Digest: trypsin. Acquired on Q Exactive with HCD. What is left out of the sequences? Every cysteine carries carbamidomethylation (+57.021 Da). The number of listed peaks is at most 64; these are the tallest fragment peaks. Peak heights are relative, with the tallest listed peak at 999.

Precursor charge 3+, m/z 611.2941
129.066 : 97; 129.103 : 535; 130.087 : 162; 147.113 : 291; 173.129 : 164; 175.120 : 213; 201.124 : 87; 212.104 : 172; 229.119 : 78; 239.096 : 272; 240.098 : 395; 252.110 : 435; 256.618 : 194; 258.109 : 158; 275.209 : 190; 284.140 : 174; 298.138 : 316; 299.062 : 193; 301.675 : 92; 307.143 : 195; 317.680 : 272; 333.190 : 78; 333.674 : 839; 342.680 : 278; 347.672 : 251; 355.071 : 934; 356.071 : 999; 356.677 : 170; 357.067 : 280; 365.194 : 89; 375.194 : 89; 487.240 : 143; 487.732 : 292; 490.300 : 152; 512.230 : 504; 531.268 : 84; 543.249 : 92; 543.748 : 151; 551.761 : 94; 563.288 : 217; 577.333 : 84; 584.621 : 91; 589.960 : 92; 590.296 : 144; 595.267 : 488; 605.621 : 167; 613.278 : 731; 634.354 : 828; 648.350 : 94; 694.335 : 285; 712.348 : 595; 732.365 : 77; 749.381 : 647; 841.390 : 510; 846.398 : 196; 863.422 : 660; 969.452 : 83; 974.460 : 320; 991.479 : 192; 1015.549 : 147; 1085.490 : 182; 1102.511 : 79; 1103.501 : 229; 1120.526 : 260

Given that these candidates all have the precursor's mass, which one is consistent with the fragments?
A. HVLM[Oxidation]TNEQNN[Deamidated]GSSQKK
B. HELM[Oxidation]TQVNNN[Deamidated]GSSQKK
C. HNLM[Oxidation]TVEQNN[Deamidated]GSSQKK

C. Matched fragment ions of the b and y series: 15 for A, 10 for B and 21 for C.

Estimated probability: 99%
Fragment assignments: y1-H2O = 129.103, y1-NH3 = 130.087, y1 = 147.113, internal TV-CO = 173.129, internal TV = 201.124, internal VE = 229.119, internal EQ-H2O = 240.098, b2 = 252.110, b4^2 = 256.618, internal EQ = 258.109, y2 = 275.209, b5-H2O^2 = 298.138, b5^2 = 307.143, y6^2 = 317.680, b6-H2O^2 = 347.672, b6^2 = 356.677, b3 = 365.194, y7^2 = 375.194, y9-H2O^2 = 487.240, y9-NH3^2 = 487.732, y4 = 490.300, b4 = 512.230, y10-H2O^2 = 551.761, y5 = 577.333, precursor-CH4SO^3 = 589.960, precursor-CH4SO^3 M+1 = 590.296, b5-H2O = 595.267, precursor-NH3^3 = 605.621, b5 = 613.278, y6 = 634.354, b6-CH4SO = 648.350, b6-H2O = 694.335, b6 = 712.348, y7 = 749.381, b7 = 841.390, y8-NH3 = 846.398, y8 = 863.422, b8 = 969.452, y9-NH3 = 974.460, y9 = 991.479, y10-H2O = 1102.511, y10-NH3 = 1103.501, y10 = 1120.526